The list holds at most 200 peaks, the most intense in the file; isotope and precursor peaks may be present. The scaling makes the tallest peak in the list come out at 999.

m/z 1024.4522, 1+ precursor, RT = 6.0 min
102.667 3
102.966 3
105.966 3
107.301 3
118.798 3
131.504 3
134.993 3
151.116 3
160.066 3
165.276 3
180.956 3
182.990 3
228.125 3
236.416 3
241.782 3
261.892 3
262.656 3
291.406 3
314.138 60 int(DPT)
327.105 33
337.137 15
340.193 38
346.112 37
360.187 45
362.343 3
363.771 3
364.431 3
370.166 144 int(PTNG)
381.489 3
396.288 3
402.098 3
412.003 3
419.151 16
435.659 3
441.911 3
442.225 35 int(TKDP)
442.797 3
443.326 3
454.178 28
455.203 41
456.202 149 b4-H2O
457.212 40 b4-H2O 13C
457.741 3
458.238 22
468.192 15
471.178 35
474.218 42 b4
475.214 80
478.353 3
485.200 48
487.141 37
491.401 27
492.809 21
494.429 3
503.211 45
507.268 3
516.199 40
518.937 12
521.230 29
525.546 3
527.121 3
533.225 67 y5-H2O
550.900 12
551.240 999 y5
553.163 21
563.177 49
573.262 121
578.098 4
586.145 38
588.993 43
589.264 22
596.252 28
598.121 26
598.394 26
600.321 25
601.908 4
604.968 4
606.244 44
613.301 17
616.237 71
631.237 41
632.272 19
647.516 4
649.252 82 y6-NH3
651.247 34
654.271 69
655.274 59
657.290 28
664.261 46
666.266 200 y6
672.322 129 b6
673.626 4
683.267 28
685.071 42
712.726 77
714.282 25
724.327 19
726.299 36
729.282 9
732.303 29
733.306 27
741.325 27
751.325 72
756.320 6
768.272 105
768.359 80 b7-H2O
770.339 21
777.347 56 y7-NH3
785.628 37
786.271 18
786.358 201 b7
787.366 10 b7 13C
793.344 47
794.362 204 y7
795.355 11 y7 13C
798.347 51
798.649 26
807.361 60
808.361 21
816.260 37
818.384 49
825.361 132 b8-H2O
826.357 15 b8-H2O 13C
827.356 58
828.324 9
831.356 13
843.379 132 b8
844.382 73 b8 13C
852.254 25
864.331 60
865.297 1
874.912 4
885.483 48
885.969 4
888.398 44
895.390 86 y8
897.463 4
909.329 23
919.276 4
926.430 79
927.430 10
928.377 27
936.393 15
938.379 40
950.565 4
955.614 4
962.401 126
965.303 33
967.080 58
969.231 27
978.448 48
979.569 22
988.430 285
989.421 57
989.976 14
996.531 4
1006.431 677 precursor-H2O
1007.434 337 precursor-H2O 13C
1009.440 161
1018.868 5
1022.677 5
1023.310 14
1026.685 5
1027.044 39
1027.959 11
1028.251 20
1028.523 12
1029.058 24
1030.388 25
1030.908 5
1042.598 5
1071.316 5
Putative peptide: ETKDPTNGY
Confidence: 99%
Runners-up: -
Modified residues: none; Calculated monoisotopic mass: 1023.4509 Da; Share of listed intensity explained: 50%; Cleavages seen: 7 of 8; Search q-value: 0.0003; Protein match: Kin of IRRE-like protein 2 (KIRREL2, Q6UWL6); Protein positions: 595-603; Protein's organism: Homo sapiens

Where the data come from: Material from Homo sapiens was analysed. Peptides analyzed as is, no protease digest. MS used: Bruker Daltonics timsTOF series.